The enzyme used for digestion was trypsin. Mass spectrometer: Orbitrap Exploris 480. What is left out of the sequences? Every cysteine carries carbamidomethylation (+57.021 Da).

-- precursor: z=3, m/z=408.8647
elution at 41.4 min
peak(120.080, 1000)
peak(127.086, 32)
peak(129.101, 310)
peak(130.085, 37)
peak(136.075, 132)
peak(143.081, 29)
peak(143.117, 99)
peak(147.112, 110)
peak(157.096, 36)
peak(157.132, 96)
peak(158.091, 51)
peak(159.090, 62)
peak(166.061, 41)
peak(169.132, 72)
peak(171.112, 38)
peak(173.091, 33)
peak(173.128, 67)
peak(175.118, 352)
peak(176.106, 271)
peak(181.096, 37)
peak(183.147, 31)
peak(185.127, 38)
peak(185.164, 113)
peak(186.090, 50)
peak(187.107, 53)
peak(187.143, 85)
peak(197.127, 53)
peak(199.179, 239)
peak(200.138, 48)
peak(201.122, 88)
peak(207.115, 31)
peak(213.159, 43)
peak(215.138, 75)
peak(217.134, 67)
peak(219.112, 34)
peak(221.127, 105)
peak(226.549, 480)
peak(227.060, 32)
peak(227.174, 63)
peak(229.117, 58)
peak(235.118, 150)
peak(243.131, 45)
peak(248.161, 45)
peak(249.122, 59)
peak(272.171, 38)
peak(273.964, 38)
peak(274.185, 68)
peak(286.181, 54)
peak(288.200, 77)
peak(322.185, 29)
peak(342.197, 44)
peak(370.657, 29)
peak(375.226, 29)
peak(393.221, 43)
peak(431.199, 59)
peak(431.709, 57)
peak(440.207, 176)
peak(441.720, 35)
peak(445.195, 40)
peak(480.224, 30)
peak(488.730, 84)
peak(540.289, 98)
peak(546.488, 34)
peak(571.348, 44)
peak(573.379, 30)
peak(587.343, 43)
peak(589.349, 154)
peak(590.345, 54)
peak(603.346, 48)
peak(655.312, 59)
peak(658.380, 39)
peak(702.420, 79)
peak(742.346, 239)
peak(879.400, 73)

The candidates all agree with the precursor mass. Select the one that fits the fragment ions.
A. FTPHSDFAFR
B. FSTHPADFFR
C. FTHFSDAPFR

FTPHSDFAFR (A). Number of matched b and y ions: 10 for A, 3 for B and 4 for C.

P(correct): 0.99
What each peak is: 120.080 -> F immonium; 158.091 -> y1-NH3; 175.118 -> y1; 221.127 -> a2; 249.122 -> b2; 322.185 -> y2; 393.221 -> y3; 431.199 -> y7-H2O^2+; 440.207 -> y7^2+; 480.224 -> y8-NH3^2+; 488.730 -> y8^2+; 540.289 -> y4; 655.312 -> y5; 742.346 -> y6; 879.400 -> y7